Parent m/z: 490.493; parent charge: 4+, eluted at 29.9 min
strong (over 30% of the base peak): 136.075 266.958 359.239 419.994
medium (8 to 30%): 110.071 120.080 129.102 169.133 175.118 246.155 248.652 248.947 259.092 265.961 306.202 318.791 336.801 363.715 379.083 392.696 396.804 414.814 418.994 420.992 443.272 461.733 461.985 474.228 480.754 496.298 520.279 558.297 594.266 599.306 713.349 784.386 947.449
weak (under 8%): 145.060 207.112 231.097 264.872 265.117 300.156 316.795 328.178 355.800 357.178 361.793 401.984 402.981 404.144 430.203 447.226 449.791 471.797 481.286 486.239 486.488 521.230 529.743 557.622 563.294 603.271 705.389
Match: DGTRKPVEEYANCHLAR, firm
Calculated monoisotopic mass: 1957.9428 Da; Explained intensity: 43%; Bonds covered: 13 of 16; Organism: Homo sapiens; Precursor neutral mass: 1957.943 Da; Order not shown by the fragments: G2-R4
Peak assignments: 175.12 y1, 246.16 y2, 359.24 y3, 496.30 y4, 248.65 y4 2+, 599.31 y5, 300.16 y5 2+, 713.35 y6, 357.18 y6 2+, 784.39 y7, 392.70 y7 2+, 947.45 y8, 474.23 y8 2+, 603.27 y10 2+, 461.73 y16 4+, 430.20 b4, 558.30 b5, 328.18 b6 2+, 529.74 y9-H2O 2+, 594.27 y10-H2O 2+, 145.06 a2, 486.24 prec-NH3 4+, 443.27 int. GTRK, 110.07 Imm-H, 136.08 Imm-Y, 461.99 y16 4+ isotope, 486.49 prec-NH3 4+ isotope

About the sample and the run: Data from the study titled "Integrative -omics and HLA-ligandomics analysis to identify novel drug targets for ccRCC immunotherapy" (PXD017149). Species of origin: Homo sapiens. Sample conditions: material: tumor tissue; clinical group: clear cell renal cell carcinoma; extract: HLA class II peptides (Tü39 and L243 immunoprecipitation). Digestion enzyme: none used. MS/MS on LTQ Orbitrap, fragmentation by HCD.